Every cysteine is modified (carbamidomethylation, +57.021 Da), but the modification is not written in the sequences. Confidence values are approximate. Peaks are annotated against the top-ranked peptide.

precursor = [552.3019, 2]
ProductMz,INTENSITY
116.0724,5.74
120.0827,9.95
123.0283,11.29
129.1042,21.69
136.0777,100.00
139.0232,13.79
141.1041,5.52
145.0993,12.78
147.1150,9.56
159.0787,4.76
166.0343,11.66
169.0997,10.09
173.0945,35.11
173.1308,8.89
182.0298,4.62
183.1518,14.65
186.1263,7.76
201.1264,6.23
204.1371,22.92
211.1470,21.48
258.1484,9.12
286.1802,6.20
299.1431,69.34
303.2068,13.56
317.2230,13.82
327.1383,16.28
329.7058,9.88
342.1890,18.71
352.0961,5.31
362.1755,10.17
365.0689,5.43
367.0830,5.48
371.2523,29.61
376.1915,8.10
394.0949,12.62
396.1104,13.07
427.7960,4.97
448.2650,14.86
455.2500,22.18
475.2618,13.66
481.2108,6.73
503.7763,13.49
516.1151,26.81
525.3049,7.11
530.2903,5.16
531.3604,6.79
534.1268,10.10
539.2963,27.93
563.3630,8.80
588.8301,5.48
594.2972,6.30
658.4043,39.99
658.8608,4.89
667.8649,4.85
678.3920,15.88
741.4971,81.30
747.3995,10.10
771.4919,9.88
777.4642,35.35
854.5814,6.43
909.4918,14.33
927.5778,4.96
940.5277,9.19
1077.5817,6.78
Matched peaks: imm. Y at 136.0777; a2 at 299.1431; y7 at 777.4642; y2 at 204.1371; y1-H2O at 129.1042; b2 at 327.1383; y6 at 678.3920; int. VDFL at 475.2618; y3 at 303.2068; int. VDF at 362.1755; imm. F at 120.0827; y1 at 147.1150; y8 at 940.5277; y5 at 563.3630; int. DFL at 376.1915; y2-H2O at 186.1263; y3-NH3 at 286.1802
Top candidate: YYVDFLVGK
Reliability: 99%
Mods: none
Precursor error: +17.5 ppm
Bond coverage: 7 of 8
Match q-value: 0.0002
Source protein: Heat-inducible transcription repressor HrcA (hrcA, A0A1D2JWR9)
Residues: 73-81
Measured neutral mass: 1102.589 Da
Order taken from the database: F5-L6

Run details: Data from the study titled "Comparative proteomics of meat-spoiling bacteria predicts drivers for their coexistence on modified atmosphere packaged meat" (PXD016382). Recorded for this sample: material: bacterial cells; medium: meat simulation medium; time: exponential growth phase. Peptides were generated by digestion with trypsin. Spectra were acquired by HCD fragmentation; the instrument was Q Exactive HF-X.